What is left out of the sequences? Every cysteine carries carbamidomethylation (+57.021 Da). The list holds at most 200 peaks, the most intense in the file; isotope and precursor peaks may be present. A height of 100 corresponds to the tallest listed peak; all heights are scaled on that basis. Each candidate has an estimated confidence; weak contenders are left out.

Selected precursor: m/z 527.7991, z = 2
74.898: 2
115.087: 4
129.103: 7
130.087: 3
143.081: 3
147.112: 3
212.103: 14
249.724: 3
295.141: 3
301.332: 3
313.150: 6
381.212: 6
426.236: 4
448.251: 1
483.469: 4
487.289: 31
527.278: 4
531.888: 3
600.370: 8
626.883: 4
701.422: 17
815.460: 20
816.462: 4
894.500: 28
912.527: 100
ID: AAPNTIPTAAK 99%
Modified residues: none; Elemental formula: C46H79N13O15; Calculated monoisotopic mass: 1053.5819 Da; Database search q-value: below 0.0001; Residues whose order the peaks leave open: P7-A10
Annotated peaks:
147.112: y1
487.289: y5
600.370: y6
701.422: y7
815.460: y8
912.527: y9
143.081: b2
129.103: y1-H2O
130.087: y1-NH3
894.500: y9-H2O
448.251: y9-NH3++
115.087: a2
212.103: int(PN)
295.141: int(PNT-H2O)
313.150: int(PNT)
426.236: int(PNTI)
816.462: y8 isotope

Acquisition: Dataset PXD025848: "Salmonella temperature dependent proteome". The sample derives from Salmonella enterica subsp. enterica serovar Typhimurium str. 14028S. The sample: strain: 14028s (NCTC 12023); genotype: wild type; material: whole cell lysate; treatment: growth temperature 20 °C; medium: LB medium. The proteins had been digested by trypsin. The mass spectrometer used for acquisition was Q Exactive.